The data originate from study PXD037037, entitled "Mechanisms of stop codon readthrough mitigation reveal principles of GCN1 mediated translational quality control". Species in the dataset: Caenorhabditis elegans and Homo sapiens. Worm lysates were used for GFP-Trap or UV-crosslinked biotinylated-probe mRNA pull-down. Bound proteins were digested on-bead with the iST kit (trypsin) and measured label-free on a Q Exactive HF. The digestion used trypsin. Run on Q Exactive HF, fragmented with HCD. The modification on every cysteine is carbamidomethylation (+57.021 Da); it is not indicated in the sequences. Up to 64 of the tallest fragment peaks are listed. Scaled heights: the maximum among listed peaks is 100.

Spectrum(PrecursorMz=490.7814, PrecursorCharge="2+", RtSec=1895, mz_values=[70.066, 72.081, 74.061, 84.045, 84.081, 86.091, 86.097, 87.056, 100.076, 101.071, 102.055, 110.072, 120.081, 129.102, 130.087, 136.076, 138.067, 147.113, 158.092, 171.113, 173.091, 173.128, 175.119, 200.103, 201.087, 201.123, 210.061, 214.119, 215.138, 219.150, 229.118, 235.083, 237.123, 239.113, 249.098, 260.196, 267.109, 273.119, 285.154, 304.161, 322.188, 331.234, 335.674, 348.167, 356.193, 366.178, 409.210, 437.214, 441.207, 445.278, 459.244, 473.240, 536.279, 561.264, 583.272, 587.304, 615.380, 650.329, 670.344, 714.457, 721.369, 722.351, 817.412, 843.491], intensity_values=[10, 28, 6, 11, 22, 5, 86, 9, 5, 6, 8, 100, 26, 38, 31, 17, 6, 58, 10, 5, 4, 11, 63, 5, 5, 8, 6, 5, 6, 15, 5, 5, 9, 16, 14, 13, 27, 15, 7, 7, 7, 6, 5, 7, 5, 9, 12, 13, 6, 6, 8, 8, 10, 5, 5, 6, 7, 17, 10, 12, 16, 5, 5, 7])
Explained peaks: [(147.113, "y(1) +K"), (260.196, "y(2) +L"), (331.234, "y(3) +A"), (445.278, "y(4) +N"), (615.380, "y(6) +AV"), (714.457, "y(7) +V"), (843.491, "y(8) +E"), (267.109, "b(2) +HE"), (366.178, "b(3) +V"), (437.214, "b(4) +A"), (536.279, "b(5) +V"), (650.329, "b(6) +N"), (721.369, "b(7) +A"), (129.102, "y(1)-H2O"), (130.087, "y(1)-NH3"), (249.098, "b(2)-H2O"), (348.167, "b(3)-H2O"), (817.412, "b(8)-NH3"), (409.210, "b(8)-NH3++"), (239.113, "a(2)"), (171.113, "internal VA"), (201.123, "internal EV-CO"), (214.119, "internal VN"), (229.118, "internal EV"), (285.154, "internal AVN"), (356.193, "internal AVNA"), (72.081, "immonium V"), (84.045, "immonium E-H2O"), (84.081, "immonium K-NH3"), (86.097, "immonium L/I"), (87.056, "immonium N"), (102.055, "immonium E"), (110.072, "immonium H")]
Proposed sequence: HEVAVNALK
Assignment confidence: 0.99
Chemical formula: C43H73N13O13
Theoretical neutral mass: 979.5451 Da
Mass error: +3.2 ppm
Bond coverage: 8 of 8
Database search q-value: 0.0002
From protein: Disks large homolog 1 (dlg-1, G5ECY0)
Species: Caenorhabditis elegans